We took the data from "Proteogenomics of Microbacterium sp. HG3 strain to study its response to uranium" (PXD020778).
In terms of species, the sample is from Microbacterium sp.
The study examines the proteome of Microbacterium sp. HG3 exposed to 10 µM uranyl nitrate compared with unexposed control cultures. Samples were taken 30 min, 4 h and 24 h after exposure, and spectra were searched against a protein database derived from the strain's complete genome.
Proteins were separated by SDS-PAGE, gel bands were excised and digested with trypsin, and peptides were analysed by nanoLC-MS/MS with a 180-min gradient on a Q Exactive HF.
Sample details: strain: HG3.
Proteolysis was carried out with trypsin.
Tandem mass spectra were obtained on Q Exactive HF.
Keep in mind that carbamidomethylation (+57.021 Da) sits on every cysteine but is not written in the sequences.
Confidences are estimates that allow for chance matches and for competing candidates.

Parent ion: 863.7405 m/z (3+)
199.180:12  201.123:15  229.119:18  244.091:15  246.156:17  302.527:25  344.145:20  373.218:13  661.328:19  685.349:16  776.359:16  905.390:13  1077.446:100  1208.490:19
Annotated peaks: y2 = 246.156, y6 = 661.328, y7 = 776.359, y8 = 905.390, y10 = 1077.446, y11 = 1208.490, b2 = 229.119, b3 = 344.145, b6 = 685.349, a2 = 201.123, int(NE) = 244.091
Peptide candidates:
- LDDLEVLVGLANEMGDEDSAQEAR: 90%
Error: +3.3 ppm
Share of listed intensity explained: 84%
Bonds covered: 9 of 23
Measured neutral mass: 2588.200 Da
Residues the ladder does not order: L1-D2, L4-V6, L7-E13, G15-D16, S19-E22, A23-R24